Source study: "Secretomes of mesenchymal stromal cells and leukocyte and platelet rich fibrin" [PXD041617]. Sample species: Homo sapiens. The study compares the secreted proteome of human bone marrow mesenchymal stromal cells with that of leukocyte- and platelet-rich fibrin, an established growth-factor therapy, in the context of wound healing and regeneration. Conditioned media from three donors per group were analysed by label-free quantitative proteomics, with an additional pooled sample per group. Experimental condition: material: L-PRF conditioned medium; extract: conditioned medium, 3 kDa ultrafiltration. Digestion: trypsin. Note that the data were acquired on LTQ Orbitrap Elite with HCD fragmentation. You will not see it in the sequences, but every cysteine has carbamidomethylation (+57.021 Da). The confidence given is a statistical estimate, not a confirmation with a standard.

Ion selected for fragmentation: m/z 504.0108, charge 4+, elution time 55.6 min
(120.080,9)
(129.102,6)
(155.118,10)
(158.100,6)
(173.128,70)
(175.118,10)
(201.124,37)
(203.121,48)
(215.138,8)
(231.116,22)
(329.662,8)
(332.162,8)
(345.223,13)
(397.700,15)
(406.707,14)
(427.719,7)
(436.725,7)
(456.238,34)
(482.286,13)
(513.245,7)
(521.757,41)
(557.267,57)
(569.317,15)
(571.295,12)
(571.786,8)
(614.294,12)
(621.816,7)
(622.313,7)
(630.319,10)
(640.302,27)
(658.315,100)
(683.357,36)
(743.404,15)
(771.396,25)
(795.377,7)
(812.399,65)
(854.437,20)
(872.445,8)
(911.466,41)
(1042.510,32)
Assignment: RPSTDTITVMVENSHGLR
Probability correct: 99%
Not ruled out: none found
Formula: C83H141N27O29S; Calculated monoisotopic mass: 2012.0109 Da; Backbone bonds with an ion: 12 of 17; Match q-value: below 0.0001; Neutral mass: 2012.014 Da
Explained peaks: internal TV-CO at 173.128 | y_1 at 175.118 | internal TV at 201.124 | internal VM-CO at 203.121 | internal TI at 215.138 | internal VM at 231.116 | b_6^2+ at 329.662 | internal TVM at 332.162 | y_3 at 345.223 | y_7-H2O^2+ at 397.700 | y_7^2+ at 406.707 | b_8-H2O^2+ at 427.719 | b_8^2+ at 436.725 | y_8^2+ at 456.238 | y_4 at 482.286 | y_9-NH3^2+ at 513.245 | y_9^2+ at 521.757 | b_5 at 557.267 | y_5 at 569.317 | y_10^2+ at 571.295 | y_11^2+ at 621.816 | y_11^2+ M+1 at 622.313 | a_6 at 630.319 | b_6-H2O at 640.302 | b_6 at 658.315 | y_6 at 683.357 | a_7 at 743.404 | b_7 at 771.396 | y_7-NH3 at 795.377 | y_7 at 812.399 | b_8-H2O at 854.437 | b_8 at 872.445 | y_8 at 911.466 | y_9 at 1042.510